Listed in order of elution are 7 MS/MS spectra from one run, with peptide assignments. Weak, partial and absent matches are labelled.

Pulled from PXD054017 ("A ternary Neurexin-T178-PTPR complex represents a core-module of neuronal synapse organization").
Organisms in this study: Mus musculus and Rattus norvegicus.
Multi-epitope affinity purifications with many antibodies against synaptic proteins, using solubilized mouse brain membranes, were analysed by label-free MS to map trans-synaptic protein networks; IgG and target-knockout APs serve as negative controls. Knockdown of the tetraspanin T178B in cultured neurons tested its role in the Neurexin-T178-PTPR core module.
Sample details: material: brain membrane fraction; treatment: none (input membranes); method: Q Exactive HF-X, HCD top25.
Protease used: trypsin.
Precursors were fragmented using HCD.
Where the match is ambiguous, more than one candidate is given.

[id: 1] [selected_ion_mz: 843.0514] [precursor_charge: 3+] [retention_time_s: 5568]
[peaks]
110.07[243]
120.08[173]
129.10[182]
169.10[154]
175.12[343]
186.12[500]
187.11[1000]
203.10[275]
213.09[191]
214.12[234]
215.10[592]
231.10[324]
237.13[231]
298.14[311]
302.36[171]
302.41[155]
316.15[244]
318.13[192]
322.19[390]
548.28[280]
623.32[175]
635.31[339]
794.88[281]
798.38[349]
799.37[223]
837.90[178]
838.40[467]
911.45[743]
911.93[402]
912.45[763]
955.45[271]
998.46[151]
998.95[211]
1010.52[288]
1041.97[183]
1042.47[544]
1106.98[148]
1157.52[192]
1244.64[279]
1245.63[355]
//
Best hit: NVTESSSFSGGDN[+0.9840]PHVLYSPEFR - 85%
Formula: C110H159N29O40; Precursor mass error: +1.0 ppm; Intensity explained: 75%; Bond coverage: 16 of 22; Taxon: Mus musculus
Ions assigned: 175.12 (y1 +R), 322.19 (y2 +F), 548.28 (y4 +PE), 635.31 (y5 +S), 798.38 (y6 +Y), 911.45 (y7 +L), 1010.52 (y8 +V), 1244.64 (y10 +PH), 794.88 (y14^2+), 838.40 (y15^2+ +S), 911.93 (y16^2+ +F), 955.45 (y17^2+ +S), 998.95 (y18^2+ +S), 1042.47 (y19^2+ +S), 1106.98 (y20^2+ +E), 1157.52 (y21^2+ +T), 214.12 (b2 +NV), 298.14 (b3-NH3), 186.12 (a2), 203.10 (internal TE-CO), 213.09 (internal N[+0.9840]P), 231.10 (internal TE), 237.13 (internal HV), 318.13 (internal TES), 110.07 (H immonium), 120.08 (F immonium), 799.37 (y6 isotope), 912.45 (y7 isotope), 1245.63 (y10 isotope)

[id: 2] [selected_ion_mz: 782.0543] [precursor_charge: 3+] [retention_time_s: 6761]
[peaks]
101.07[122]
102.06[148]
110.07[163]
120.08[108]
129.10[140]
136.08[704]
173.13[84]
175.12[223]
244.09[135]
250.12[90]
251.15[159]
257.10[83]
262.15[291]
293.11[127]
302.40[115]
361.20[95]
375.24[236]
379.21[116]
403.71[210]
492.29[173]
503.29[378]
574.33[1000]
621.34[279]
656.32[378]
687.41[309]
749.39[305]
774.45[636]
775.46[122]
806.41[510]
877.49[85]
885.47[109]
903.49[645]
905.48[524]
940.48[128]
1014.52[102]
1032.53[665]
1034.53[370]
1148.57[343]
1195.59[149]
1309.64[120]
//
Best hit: HLQLEQGVENYEESIAQLSR picked at isotope +1 - 90%
Formula: C100H159N29O36; Intensity explained: 93%; Bond coverage: 18 of 19
Ions assigned: 175.12 (y1 +R), 262.15 (y2 +S), 375.24 (y3 +L), 503.29 (y4 +Q), 574.33 (y5 +A), 687.41 (y6 +I), 774.45 (y7 +S), 903.49 (y8 +E), 1032.53 (y9 +E), 1195.59 (y10 +Y), 1309.64 (y11 +N), 251.15 (b2 +HL), 379.21 (b3 +Q), 492.29 (b4 +L), 621.34 (b5 +E), 749.39 (b6 +Q), 806.41 (b7 +G), 403.71 (b7^2+), 905.48 (b8 +V), 1034.53 (b9 +E), 1148.57 (b10 +N), 656.32 (b11^2+ +Y), 885.47 (y8-H2O), 1014.52 (y9-H2O), 361.20 (b3-H2O), 877.49 (a8), 244.09 (internal EN), 293.11 (internal YE), 101.07 (Q immonium), 102.06 (E immonium), 110.07 (H immonium), 136.08 (Y immonium), 775.46 (y7 isotope)

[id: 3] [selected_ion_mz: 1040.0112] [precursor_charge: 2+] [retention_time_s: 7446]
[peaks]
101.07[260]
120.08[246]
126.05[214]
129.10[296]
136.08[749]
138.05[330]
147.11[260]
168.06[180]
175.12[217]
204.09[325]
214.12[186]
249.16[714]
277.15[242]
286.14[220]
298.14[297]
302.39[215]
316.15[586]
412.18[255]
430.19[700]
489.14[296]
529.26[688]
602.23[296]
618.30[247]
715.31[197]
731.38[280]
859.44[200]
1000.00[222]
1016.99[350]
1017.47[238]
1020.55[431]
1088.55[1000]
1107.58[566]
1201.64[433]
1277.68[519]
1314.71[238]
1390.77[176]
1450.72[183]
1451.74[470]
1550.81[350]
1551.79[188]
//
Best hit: YLN[+0.9840]DEELITQQLNDLEK - 95%
Formula: C90H143N21O35; Precursor mass error: +1.1 ppm; Intensity explained: 37%; Bond coverage: 8 of 16
Ions assigned: 147.11 (y1 +K), 618.30 (y5), 731.38 (y6 +L), 859.44 (y7 +Q), 1088.55 (y9 +TQ), 1201.64 (y10 +I), 1314.71 (y11 +L), 277.15 (b2 +YL), 129.10 (y1-H2O), 249.16 (a2), 489.14 (internal N[+0.9840]DEE), 101.07 (Q immonium), 136.08 (Y immonium)

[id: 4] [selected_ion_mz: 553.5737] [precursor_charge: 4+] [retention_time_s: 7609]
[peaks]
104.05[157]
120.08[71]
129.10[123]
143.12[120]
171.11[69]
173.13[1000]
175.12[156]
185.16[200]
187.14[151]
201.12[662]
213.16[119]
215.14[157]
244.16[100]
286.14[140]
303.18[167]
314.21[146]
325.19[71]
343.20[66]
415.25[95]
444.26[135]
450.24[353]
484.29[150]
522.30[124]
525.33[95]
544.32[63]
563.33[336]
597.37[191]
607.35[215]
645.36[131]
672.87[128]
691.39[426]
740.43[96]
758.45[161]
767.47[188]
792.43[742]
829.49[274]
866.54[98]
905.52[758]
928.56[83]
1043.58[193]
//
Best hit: KNQLILGVMGIDVALNDIKR picked at isotope +1 - 99%
Formula: C97H172N28O28S; Intensity explained: 33%; Bond coverage: 11 of 19
Ions assigned: 175.12 (y1 +R), 645.36 (y5), 758.45 (y6 +L), 829.49 (y7 +A), 415.25 (y7^2+), 928.56 (y8 +V), 1043.58 (y9 +D), 522.30 (y9^2+), 607.35 (y11^2+ +GI), 672.87 (y12^2+ +M), 484.29 (b4), 597.37 (b5 +I), 767.47 (b7 +LG), 866.54 (b8 +V), 691.39 (b13^2+), 286.14 (internal GID), 104.05 (M immonium)

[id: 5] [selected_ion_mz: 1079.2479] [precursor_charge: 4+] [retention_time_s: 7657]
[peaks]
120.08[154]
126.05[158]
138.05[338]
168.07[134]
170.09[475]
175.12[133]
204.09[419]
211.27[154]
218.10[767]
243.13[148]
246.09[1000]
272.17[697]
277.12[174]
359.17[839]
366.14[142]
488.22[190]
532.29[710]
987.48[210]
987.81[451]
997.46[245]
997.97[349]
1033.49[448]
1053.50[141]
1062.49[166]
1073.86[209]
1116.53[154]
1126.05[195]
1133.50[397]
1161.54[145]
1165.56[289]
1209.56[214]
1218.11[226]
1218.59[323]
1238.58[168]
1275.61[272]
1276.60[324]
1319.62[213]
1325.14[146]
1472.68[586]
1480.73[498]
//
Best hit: NMIENSMFEEEPDVVDLAKEPC[+71.0371]LHPLEPDEVEYEPR - 35%
Ions assigned: 175.12 (y1 +R), 272.17 (y2 +P), 1133.50 (y9), 1472.68 (y12 +PLE), 997.46 (y16^2+), 1126.05 (y18^2+ +KE), 1161.54 (y19^2+ +A), 1218.11 (y20^2+ +L), 1275.61 (y21^2+ +D), 1325.14 (y22^2+ +V), 1480.73 (y25^2+ +PDV), 987.48 (y25^3+), 1116.53 (y28^3+ +EEE), 1165.56 (y29^3+ +F), 246.09 (b2 +NM), 359.17 (b3 +I), 488.22 (b4 +E), 1209.56 (b21^2+), 218.10 (a2), 243.13 (internal IE), 277.12 (internal FE), 120.08 (F immonium), 987.81 (y25^3+ isotope), 997.97 (y16^2+ isotope), 1218.59 (y20^2+ isotope)

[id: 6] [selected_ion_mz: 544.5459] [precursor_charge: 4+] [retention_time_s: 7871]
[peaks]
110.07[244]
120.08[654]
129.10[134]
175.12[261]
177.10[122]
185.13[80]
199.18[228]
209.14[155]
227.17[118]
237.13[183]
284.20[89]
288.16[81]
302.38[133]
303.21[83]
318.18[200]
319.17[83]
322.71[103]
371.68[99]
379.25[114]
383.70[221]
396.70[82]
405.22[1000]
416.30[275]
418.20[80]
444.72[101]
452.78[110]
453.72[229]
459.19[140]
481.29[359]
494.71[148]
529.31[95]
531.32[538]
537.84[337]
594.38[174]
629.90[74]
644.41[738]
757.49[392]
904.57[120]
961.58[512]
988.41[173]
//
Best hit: HVGNKTEC[+47.9847]ALLGFLLDLKR - 90%
Formula: C95H159N27O29S; Precursor mass error: +1.2 ppm; Intensity explained: 76%; Bond coverage: 14 of 18
Ions assigned: 175.12 (y1 +R), 303.21 (y2 +K), 416.30 (y3 +L), 531.32 (y4 +D), 644.41 (y5 +L), 322.71 (y5^2+), 757.49 (y6 +L), 379.25 (y6^2+), 904.57 (y7 +F), 452.78 (y7^2+), 961.58 (y8 +G), 481.29 (y8^2+), 537.84 (y9^2+ +L), 594.38 (y10^2+ +L), 629.90 (y11^2+ +A), 237.13 (b2 +HV), 319.17 (b6^2+), 383.70 (b7^2+ +E), 459.19 (b8^2+ +C[+47.9847]), 988.41 (b9 +A), 494.71 (b9^2+), 209.14 (a2), 185.13 (internal AL), 199.18 (internal LL-CO), 227.17 (internal LL), 284.20 (internal LLG), 318.18 (internal LGF), 110.07 (H immonium), 120.08 (F immonium)

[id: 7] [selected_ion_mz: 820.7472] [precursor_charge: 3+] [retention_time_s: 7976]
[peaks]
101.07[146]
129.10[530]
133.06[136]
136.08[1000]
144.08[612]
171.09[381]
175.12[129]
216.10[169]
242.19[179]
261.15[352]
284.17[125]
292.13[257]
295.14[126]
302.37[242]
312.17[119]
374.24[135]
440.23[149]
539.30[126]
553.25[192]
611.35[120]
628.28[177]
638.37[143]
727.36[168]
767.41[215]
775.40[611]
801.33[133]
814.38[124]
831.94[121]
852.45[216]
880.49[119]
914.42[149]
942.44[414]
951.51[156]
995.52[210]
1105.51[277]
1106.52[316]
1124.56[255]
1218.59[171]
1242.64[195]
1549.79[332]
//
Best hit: C[+71.0371]RAPEVSQYIYQVYDSILKN - 70%
Ions assigned: 133.06 (y1 +N), 261.15 (y2 +K), 374.24 (y3 +L), 852.45 (y7), 951.51 (y8 +V), 1242.64 (y10 +YQ), 628.28 (b5), 727.36 (b6 +V), 814.38 (b7 +S), 942.44 (b8 +Q), 1105.51 (b9 +Y), 553.25 (b9^2+), 1218.59 (b10 +I), 101.07 (Q immonium), 136.08 (Y immonium), 1106.52 (b9 isotope)